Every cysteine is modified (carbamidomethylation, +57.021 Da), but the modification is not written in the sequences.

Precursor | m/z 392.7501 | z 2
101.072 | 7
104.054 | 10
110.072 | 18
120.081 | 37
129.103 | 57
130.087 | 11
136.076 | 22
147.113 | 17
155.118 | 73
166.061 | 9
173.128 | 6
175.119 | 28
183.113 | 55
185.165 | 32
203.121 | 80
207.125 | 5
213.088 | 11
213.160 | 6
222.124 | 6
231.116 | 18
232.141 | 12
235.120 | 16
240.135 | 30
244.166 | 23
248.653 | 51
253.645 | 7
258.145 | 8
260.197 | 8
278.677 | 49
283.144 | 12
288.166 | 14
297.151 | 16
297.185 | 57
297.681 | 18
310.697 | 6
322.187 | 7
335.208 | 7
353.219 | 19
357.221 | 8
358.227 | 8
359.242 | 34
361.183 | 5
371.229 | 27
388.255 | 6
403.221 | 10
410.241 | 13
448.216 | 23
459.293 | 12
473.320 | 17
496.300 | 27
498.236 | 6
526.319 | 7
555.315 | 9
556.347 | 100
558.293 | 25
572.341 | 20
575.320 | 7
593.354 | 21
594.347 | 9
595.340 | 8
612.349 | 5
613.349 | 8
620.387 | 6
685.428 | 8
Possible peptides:
  VIQSLPK (0.90)
Chemical formula: C36H65N9O10
Calculated mass: 783.4854 Da
Precursor mass error: +0.3 ppm
Protein match: Acyl-CoA-binding domain-containing protein 5 (Acbd5, Q5XG73)
Position in protein: 54-60
Observed mass: 783.486 Da
Peak labels:
y1	147.11
y2	244.17
y5	572.34
y6	685.43
b2	213.16
y1-H2O	129.10
y1-NH3	130.09
y5-NH3	555.32
b4-H2O	410.24
a2	185.17
immonium Q	101.07
Likely also present: EKIPDPHALR (3+), giving y1 175.12, b2 258.15, y3 359.24, b3 371.23, y4 496.30, y5 593.35

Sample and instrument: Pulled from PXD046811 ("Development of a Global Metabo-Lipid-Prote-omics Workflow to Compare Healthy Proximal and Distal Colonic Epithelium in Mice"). The material is from Mus musculus. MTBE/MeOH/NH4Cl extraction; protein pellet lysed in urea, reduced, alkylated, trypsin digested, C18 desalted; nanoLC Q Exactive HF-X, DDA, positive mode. Experimental condition: genotype: wild type; health: healthy. The digest was prepared with trypsin. The measurements used Q Exactive HF-X as the mass spectrometer and HCD for fragmentation.